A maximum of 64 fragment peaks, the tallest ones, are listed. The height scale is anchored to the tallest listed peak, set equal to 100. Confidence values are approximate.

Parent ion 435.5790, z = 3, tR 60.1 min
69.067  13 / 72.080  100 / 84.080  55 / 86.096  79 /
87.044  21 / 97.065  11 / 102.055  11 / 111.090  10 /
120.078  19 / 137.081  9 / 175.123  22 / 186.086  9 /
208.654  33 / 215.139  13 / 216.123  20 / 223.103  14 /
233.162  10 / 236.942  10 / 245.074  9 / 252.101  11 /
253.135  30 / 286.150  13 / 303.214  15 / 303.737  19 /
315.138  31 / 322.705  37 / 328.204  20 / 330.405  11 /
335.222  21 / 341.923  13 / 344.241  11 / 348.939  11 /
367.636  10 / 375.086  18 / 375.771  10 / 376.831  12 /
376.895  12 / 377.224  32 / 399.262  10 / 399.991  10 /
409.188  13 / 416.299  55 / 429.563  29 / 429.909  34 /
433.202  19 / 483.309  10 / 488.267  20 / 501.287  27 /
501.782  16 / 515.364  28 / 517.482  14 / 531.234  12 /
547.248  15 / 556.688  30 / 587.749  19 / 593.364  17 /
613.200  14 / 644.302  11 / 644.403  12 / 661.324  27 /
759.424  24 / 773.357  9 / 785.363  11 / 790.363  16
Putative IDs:
1. (+27.99)-FKEIDEVIKR - good
Molecular formula: C59H97N15O18; Mass error: +1.2 ppm; Matched intensity: 50%; Source protein: aldehyde dehydrogenase (NAD(+)) (L484_014994, W9RMT5); Location: 455-464; Precursor neutral mass: 1303.715 Da
Assigned peaks:
V immonium 72.08
L/I immonium 86.10
K-NH3 immonium 84.08
y3+ 416.30
y5++ 322.71
precursor-NH3+++ 429.91
y3++ 208.65
y9+++ 377.22
y4+ 515.36
y8++ 501.29
b5+ 661.32
y6+ 759.42
F immonium 120.08
b3+ 433.20
b6+ 790.36
y2+ 303.21
b2-H2O+ 286.15
y5+ 644.40
b5-NH3+ 644.30
E immonium 102.06

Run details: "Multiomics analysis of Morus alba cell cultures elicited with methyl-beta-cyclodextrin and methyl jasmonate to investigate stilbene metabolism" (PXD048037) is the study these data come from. In terms of species, the sample is from Morus alba. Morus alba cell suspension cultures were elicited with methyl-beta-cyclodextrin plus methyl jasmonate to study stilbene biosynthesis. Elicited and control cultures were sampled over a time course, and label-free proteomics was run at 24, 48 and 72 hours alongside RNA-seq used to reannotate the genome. Experimental condition: material: suspension culture cells; extract: total protein, phenol extraction, tryptic digest; time: 72 h. Digestion was done with trypsin. How were the spectra acquired? On 6550 iFunnel Q-TOF LC/MS, using CID.